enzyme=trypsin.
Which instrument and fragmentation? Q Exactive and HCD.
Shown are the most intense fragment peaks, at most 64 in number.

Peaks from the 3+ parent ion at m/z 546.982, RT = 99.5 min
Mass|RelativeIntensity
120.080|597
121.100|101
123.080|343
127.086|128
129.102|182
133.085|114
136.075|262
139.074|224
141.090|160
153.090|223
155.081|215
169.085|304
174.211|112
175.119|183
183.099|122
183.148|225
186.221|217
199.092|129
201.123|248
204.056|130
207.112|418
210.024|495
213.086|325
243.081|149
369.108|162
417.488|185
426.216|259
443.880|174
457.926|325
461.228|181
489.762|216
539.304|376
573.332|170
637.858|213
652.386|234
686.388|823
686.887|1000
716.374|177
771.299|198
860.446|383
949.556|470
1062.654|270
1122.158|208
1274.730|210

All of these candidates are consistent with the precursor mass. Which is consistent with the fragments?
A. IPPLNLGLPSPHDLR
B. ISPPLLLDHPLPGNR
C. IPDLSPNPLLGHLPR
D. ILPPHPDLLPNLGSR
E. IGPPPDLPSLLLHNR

Choose E, IGPPPDLPSLLLHNR. b and y ions matched to peaks: 1 for A, 2 for B, 1 for C, 1 for D and 9 for E.

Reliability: secure
Fragment assignments: 686.887: y12++ 13C; 686.388: y12++; 949.556: y8; 539.304: y4; 457.926: y12+++; 1062.654: y9; 426.216: y3; 652.386: y5; 637.858: y11++; 1274.730: y11; 175.119: y1